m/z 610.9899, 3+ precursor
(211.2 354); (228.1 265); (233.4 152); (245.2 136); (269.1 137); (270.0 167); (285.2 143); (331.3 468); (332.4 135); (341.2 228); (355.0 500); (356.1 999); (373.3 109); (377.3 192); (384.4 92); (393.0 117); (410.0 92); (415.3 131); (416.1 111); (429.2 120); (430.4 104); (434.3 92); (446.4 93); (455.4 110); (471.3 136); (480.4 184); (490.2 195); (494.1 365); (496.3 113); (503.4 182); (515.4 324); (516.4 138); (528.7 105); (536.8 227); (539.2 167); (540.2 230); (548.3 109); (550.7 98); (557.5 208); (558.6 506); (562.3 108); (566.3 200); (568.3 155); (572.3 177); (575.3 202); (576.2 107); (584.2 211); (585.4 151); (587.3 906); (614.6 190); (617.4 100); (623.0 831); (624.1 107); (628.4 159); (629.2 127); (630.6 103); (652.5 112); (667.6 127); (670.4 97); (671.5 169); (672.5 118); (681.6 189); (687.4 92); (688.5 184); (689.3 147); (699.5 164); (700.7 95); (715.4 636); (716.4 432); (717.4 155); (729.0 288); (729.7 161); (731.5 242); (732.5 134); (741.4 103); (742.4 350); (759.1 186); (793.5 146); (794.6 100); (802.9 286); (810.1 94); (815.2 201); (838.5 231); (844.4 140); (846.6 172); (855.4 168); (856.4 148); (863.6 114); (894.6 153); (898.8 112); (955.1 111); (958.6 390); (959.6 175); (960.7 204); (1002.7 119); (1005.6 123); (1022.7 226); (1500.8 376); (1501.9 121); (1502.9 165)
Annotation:
mz,ion
211.2,b2-NH3
228.1,b2
331.3,y2
429.2,y3-NH3
446.4,y3
471.3,b8-H2O^2
480.4,b8^2
536.8,b9^2
558.6,y9^2
572.3,b10^2
575.3,y4
587.3,b5
623.0,y10^2
670.4,y5-H2O
687.4,a6
688.5,y5
715.4,b6
729.0,y12^2
741.4,y6-H2O
1500.8,b13
1501.9,b13 iso1
Call: ARFPDQPFIALEDRR [almost certain, 99%]
Theoretical neutral mass: 1829.9537 Da
Matched intensity: 31%
Bonds covered: 10 of 14
Neutral mass: 1829.948 Da

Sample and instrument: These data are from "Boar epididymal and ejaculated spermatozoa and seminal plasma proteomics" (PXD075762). The sample originates from Sus scrofa domesticus. Sample details: strain: Pietrain; material: epididymal spermatozoa; health: mature fertile; fraction: gel band 14; extract: SDS extraction, SDS-PAGE in-gel tryptic digest. The protease used was trypsin. Measured on LTQ Orbitrap Velos (CID). The fragment scans are low resolution (about ±0.5 m/z).